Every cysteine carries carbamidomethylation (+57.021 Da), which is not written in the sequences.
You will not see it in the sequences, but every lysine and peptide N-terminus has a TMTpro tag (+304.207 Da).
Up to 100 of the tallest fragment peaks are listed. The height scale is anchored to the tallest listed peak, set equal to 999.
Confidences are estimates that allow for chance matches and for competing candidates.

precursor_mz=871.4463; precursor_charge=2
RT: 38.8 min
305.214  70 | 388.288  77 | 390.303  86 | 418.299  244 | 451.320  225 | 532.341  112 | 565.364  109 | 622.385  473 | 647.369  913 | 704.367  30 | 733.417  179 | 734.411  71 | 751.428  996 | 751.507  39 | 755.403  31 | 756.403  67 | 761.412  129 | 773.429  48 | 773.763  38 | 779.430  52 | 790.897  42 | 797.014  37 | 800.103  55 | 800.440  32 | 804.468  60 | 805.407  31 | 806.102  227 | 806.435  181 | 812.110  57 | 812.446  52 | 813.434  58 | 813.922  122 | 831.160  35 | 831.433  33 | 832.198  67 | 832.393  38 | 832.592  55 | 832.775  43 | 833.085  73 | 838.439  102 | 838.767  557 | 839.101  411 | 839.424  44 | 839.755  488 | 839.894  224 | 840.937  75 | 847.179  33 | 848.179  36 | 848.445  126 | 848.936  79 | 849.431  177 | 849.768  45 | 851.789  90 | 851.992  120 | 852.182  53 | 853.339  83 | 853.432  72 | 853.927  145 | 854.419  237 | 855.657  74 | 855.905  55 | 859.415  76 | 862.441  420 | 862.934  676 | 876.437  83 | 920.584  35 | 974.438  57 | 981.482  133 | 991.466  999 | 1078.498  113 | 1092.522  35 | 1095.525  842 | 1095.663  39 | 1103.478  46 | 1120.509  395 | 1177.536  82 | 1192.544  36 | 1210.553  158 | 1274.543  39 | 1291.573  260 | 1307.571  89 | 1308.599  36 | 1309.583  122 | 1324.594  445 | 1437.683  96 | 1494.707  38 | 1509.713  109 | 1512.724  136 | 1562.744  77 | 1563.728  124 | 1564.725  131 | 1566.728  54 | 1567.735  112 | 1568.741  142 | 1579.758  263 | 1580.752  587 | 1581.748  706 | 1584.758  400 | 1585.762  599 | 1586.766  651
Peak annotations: {"451.320": "y1", "565.364": "y2", "622.385": "y3", "751.428": "y4", "981.482": "y6", "1095.525": "y7", "1210.553": "y8", "1324.594": "y9", "418.299": "b1", "532.341": "b2", "647.369": "b3", "761.412": "b4", "876.437": "b5", "991.466": "b6", "1120.509": "b7", "1177.536": "b8", "1291.573": "b9", "733.417": "y4-H2O", "848.445": "y5-H2O", "849.431": "y5-NH3", "1078.498": "y7-NH3", "1192.544": "y8-H2O", "1307.571": "y9-NH3", "859.415": "b5-NH3", "974.438": "b6-NH3", "1103.478": "b7-NH3", "1274.543": "b9-NH3", "390.303": "a1", "862.441": "precursor-H2O++", "862.934": "precursor-NH3++", "305.214": "tag ion"}
Top candidate: LNDNDDEGNK, 99%
PTMs: only the fixed ones | Formula: C59[13C]14H118N16[15N]4O28 | Calculated monoisotopic mass: 1740.8776 Da | Precursor mass error: +0.3 ppm | Backbone bonds with an ion: 9 of 9 | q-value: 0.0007 | From protein: Apical membrane antigen 1 (PF3D7_1133400, Q7KQK5) | Protein positions: 463-472 | Organism: Plasmodium falciparum

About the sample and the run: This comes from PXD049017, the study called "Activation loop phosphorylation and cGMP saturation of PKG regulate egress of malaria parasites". Organism: Plasmodium falciparum 3D7. The sample: strain: 3D7; material: schizonts; treatment: compound 2 for 2 h then washout for 15 min; extract: phosphopeptides (SMOAC TiO2 and Fe-NTA), high pH reversed-phase fraction; tmt mix: PKG-GFP control, pkg T695A and pkg T695E lines (rapamycin treated), 3 biological x 2 technical replicates; fraction: 4. The digesting enzyme was trypsin. These are CID spectra acquired on Orbitrap Eclipse.